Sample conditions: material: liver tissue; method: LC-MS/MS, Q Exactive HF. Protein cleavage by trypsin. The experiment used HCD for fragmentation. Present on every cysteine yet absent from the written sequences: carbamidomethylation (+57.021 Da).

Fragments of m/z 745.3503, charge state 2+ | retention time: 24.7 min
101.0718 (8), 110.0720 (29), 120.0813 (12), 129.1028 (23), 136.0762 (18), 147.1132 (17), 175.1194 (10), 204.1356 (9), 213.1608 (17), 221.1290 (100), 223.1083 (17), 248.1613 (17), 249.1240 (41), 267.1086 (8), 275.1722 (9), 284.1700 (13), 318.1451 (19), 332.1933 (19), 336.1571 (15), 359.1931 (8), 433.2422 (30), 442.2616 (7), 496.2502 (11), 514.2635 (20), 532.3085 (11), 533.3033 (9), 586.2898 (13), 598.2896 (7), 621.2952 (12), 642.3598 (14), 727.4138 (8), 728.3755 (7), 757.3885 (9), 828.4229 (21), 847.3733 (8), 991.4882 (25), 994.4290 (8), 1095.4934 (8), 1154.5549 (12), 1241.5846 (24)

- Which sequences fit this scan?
  #1 TFSYYADKHETK, 0.99

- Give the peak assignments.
  immonium H (110.0720), immonium F (120.0813), y1-H2O (129.1028), immonium Y (136.0762), y1 (147.1132), a2 (221.1290), y2 (248.1613), b2 (249.1240), int(HE) (267.1086), b3-H2O (318.1451), b3 (336.1571), y3-H2O (359.1931), y8++ (496.2502), y4 (514.2635), y10++ (621.2952), y5 (642.3598), y6 (757.3885), y7 (828.4229), y8 (991.4882), b9-H2O (1095.4934), y9 (1154.5549), y10 (1241.5846)

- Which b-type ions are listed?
  b2 and b3.